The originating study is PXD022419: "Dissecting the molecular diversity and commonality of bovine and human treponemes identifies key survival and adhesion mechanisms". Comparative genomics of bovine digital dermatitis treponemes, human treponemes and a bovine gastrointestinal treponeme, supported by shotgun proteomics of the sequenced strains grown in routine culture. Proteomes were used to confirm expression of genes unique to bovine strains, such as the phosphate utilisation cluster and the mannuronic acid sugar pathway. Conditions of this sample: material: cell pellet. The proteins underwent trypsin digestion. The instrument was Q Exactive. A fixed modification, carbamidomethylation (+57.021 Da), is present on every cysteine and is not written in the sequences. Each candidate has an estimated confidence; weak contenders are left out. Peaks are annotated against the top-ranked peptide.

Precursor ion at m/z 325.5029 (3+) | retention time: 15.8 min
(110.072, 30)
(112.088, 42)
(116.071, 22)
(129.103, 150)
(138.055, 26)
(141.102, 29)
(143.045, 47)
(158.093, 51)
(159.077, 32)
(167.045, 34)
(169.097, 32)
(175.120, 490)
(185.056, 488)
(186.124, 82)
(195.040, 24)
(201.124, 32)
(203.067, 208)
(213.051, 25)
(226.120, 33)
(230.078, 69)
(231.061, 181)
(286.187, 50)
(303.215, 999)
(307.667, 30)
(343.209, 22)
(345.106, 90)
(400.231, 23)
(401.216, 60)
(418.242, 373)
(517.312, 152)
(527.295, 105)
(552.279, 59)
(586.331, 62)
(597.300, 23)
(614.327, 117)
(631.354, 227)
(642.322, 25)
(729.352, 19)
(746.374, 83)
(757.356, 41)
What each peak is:
y1	175.120
y2	303.215
y3	418.242
y4	517.312
y5	631.354
y1-NH3	158.093
y2-NH3	286.187
y3-H2O	400.231
y3-NH3	401.216
y5-NH3	614.327
y5-NH3++	307.667
y6-NH3	729.352
a2	201.124
internal-DD-CO	203.067
internal-DN	230.078
internal-DD	231.061
internal-DDN	345.106
immonium R-NH3	112.088
Peptide matches:
* IDDNVDKR, probability 0.99
Molecular formula: C39H67N13O16 | Monoisotopic mass: 973.4829 Da | Matched intensity: 69% | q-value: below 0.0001 | Order not shown by the fragments: I1-D3